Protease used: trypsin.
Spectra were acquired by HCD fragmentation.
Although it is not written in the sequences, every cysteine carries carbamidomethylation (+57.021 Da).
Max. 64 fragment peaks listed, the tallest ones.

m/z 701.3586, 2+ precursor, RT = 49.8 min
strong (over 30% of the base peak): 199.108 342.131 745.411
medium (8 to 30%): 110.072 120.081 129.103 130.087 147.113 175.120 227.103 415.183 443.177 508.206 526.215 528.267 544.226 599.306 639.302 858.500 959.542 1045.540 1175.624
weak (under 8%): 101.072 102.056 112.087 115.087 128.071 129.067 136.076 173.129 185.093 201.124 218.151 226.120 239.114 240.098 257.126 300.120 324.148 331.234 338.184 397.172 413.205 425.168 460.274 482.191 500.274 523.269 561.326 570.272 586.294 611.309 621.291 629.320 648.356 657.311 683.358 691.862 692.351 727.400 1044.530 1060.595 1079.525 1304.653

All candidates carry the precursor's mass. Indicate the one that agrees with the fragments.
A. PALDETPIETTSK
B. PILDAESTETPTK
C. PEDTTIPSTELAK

(C)

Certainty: confident, 99%
Peak labels:
imm(E): 102.056
y1-H2O: 129.103
y1-NH3: 130.087
y1: 147.113
int PS: 185.093
a2: 199.108
y2-NH3: 201.124
y2: 218.151
b2: 227.103
y3: 331.234
b3: 342.131
a4: 415.183
b4-H2O: 425.168
b4: 443.177
y4: 460.274
b5-H2O: 526.215
int PSTEL: 528.267
b5: 544.226
y5: 561.326
int PSTELA: 599.306
a6: 629.320
b6-H2O: 639.302
y6: 648.356
b6: 657.311
p-H2O(2+): 692.351
y7-H2O: 727.400
y7: 745.411
y8: 858.500
y9: 959.542
y10: 1060.595
y11: 1175.624
y12: 1304.653